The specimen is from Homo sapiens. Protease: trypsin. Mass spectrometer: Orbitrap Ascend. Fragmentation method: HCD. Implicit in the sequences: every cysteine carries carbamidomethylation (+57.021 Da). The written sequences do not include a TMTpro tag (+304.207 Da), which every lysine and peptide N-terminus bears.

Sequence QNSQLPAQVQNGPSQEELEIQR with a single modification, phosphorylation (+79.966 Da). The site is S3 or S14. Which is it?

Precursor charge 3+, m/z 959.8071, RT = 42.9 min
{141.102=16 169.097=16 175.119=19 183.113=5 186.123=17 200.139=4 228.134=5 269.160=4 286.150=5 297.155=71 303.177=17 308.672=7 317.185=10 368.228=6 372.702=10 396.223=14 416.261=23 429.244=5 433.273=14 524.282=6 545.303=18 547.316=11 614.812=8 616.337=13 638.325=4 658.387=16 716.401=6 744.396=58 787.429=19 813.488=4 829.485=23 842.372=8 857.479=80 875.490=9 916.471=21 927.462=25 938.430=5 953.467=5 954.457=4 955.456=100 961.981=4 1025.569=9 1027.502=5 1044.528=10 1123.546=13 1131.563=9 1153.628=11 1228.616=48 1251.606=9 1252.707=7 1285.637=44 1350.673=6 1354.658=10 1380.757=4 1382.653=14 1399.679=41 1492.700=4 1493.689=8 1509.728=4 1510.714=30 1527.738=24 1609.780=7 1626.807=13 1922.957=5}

It is on S3, making the peptide QNS[Phospho]QLPAQVQNGPSQEELEIQR. The ion evidence from b(5) at 955.456, y(10) at 1228.616 and y(11) at 1285.637 matches a modified S3 and not a modification on S14.

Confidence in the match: very strong, 99%
Identified fragments: 141.102 [PA-28 internal], 169.097 [PA internal], 175.119 [y(1)], 200.139 [QV-28 internal], 228.134 [QV internal], 286.150 [y(2)-17], 297.155 [PAQ internal], 303.177 [y(2)], 396.223 [PAQV internal], 416.261 [y(3)], 433.273 [b(1)], 524.282 [PAQVQ internal], 545.303 [y(4)], 547.316 [b(2)], 614.812 [y(10)(2+)], 616.337 [b(3)-98], 638.325 [PAQVQN internal], 658.387 [y(5)], 744.396 [b(4)-98], 787.429 [y(6)], 842.372 [b(4)], 857.479 [b(5)-98], 916.471 [y(7)], 927.462 [a(5)], 938.430 [b(5)-17], 953.467 [y(17)-17(2+)], 955.456 [b(5)], 961.981 [y(17)(2+)], 1025.569 [b(7)-98], 1027.502 [y(8)-17], 1044.528 [y(8)], 1123.546 [b(7)], 1131.563 [y(9)], 1153.628 [b(8)-98], 1228.616 [y(10)], 1251.606 [b(8)], 1285.637 [y(11)], 1350.673 [b(9)], 1380.757 [b(10)-98], 1382.653 [y(12)-17], 1399.679 [y(12)], 1509.728 [y(13)-18], 1510.714 [y(13)-17], 1527.738 [y(13)], 1609.780 [y(14)-17], 1626.807 [y(14)], 1922.957 [y(17)]